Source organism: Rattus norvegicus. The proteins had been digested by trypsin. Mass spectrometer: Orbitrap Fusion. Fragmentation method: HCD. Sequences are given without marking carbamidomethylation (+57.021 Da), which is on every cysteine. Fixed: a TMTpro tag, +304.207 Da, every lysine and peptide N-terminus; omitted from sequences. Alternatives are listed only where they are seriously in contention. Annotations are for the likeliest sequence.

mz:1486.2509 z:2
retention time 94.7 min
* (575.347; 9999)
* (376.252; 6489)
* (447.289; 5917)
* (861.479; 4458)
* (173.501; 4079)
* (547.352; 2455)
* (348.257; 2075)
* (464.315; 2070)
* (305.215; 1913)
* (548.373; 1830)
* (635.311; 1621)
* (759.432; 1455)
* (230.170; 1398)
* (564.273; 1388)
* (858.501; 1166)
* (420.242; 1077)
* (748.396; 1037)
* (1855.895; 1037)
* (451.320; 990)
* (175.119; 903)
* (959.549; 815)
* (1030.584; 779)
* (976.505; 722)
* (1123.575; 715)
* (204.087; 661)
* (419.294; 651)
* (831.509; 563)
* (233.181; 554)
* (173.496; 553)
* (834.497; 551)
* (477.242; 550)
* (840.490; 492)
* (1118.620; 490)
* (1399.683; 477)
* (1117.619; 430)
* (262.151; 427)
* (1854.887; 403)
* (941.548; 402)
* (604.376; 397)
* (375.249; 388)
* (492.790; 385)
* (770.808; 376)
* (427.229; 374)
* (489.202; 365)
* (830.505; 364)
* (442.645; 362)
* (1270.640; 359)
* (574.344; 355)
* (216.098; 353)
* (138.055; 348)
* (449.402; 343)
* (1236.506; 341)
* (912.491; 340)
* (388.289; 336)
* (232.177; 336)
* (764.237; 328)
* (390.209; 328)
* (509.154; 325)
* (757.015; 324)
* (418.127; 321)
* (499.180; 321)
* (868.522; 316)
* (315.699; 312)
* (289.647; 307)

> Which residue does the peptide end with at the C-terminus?
That is arginine (R).

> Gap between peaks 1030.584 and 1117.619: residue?
gap=87.035; residue=serine (S); residue mass=87.032

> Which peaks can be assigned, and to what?
175.12: y1
216.10: int. SQ
262.15: y2
305.22: tag ion
348.26: a1
376.25: b1
390.21: y3
419.29: a2
447.29: b2
477.24: y4
547.35: a3
564.27: y5
575.35: b3
635.31: y6
748.40: y7
759.43: b5
830.51: a6
840.49: b6-H2O
858.50: b6
861.48: y8
959.55: b7
976.51: y9
1030.58: b8
1117.62: b9
1118.62: b9 M+1
1123.58: y10
1270.64: y11
1399.68: y12
1854.89: y16

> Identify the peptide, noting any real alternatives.
AAQPSVTASPQTEEFFDLIASSQSR
Match confidence: 99%

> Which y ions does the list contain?
y1, y2, y3, y4, y5, y6, y7, y8, y9, y10, y11, y12 and y16.